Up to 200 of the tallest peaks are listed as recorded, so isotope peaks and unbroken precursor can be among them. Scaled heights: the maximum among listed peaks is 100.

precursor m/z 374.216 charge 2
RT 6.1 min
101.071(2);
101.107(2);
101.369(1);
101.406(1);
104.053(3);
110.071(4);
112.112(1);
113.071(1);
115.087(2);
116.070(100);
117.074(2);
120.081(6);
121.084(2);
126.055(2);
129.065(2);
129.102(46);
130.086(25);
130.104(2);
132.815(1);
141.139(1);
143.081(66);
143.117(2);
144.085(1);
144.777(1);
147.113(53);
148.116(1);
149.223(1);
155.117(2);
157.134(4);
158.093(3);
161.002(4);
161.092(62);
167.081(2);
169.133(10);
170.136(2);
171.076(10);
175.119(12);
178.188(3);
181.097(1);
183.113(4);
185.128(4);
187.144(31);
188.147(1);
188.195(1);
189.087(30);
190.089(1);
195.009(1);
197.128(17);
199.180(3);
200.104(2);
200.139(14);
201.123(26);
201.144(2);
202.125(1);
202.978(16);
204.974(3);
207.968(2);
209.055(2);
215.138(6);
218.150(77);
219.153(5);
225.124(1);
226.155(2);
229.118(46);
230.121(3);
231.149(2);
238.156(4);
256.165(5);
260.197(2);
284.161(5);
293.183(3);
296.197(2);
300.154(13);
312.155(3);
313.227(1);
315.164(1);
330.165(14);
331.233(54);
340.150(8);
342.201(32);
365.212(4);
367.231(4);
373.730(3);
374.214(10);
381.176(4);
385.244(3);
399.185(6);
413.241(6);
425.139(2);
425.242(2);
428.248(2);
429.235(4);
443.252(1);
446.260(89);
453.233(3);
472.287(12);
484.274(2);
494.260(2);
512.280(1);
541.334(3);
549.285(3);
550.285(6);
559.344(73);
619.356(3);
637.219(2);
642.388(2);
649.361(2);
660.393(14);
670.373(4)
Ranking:
- STIDLAK | secure
Molecular formula: C32H58N8O12 | Calculated mass: 746.4174 Da | Bond coverage: 6 of 6 | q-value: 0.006
Peak labels: 446.260 [y4], 218.150 [y2], 559.344 [y5], 161.092 [a2], 331.233 [y3], 147.113 [y1], 229.118 [int. ID], 129.102 [y1-H2O], 342.201 [int. IDL], 187.144 [int. TI-CO], 189.087 [b2], 201.123 [y2-NH3], 130.086 [y1-NH3], 197.128 [int. TI-H2O], 200.139 [y2-H2O], 660.393 [y6], 330.165 [int. TID], 300.154 [int. DLA], 374.214 [p 2+], 171.076 [b2-H2O], 215.138 [int. TI], 399.185 [b4-H2O], 413.241 [int. IDLA], 219.153 [y2 iso1], 284.161 [b3-H2O], 429.235 [y4-NH3], 185.128 [int. LA], 157.134 [int. LA-CO], 365.212 [p-H2O 2+], 312.155 [int. TID-H2O], 230.121 [int. ID iso1], 541.334 [y5-H2O], 428.248 [y4-H2O], 101.107 [imm(K)], 201.144 [y2-H2O iso1], 130.104 [y1-H2O iso1], 188.147 [int. TI-CO iso1], 443.252 [int. TIDL], 148.116 [y1 iso1], 202.125 [y2-NH3 iso1], 190.089 [b2 iso1]

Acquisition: Enzyme used for proteolysis: trypsin. Analysis was carried out on Orbitrap Fusion Lumos.